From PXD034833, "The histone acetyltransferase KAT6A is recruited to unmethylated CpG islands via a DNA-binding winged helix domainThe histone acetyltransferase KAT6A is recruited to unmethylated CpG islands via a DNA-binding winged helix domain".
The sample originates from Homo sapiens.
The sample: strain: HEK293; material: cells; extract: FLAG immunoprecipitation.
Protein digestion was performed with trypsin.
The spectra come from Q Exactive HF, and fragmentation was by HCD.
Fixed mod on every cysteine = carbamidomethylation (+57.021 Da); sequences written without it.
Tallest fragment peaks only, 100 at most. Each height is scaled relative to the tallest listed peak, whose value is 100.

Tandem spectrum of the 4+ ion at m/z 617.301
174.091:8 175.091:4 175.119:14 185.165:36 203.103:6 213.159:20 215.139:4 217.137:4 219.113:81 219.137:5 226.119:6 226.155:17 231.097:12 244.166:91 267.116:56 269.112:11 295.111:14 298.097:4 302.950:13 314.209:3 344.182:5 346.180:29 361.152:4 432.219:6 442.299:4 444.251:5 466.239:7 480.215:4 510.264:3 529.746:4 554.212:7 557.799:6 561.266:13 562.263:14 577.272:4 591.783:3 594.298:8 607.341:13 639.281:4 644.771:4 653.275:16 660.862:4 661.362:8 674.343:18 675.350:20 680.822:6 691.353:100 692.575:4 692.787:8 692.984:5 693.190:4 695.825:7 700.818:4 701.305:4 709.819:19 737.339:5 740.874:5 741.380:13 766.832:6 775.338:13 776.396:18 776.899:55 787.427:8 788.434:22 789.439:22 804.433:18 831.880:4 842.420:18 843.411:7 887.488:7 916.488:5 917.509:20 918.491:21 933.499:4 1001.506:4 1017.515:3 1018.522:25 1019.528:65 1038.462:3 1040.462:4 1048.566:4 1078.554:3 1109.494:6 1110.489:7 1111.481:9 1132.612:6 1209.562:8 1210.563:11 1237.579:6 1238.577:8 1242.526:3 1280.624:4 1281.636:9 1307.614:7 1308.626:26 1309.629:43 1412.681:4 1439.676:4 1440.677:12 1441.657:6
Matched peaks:
175.119,y1
298.097,b2
346.180,y5++
361.152,int(SCI)
466.239,y3
480.215,b7++
529.746,b8++
554.212,b4
577.272,y4-NH3
594.298,y4
653.275,b10++
691.353,y5
700.818,b11-H2O++
701.305,b11-NH3++
709.819,b11++
766.832,b12-NH3++
775.338,b12++
804.433,y6
831.880,b13++
1048.566,y8
ID: HCQQKYNVSCIMILPQYQR
Estimated confidence: very high, 99%
Competing matches: n/a
PTMs: only the fixed ones
Chemical formula: C106H168N32O30S3
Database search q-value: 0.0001
Protein's organism: Homo sapiens
Observed mass: 2465.175 Da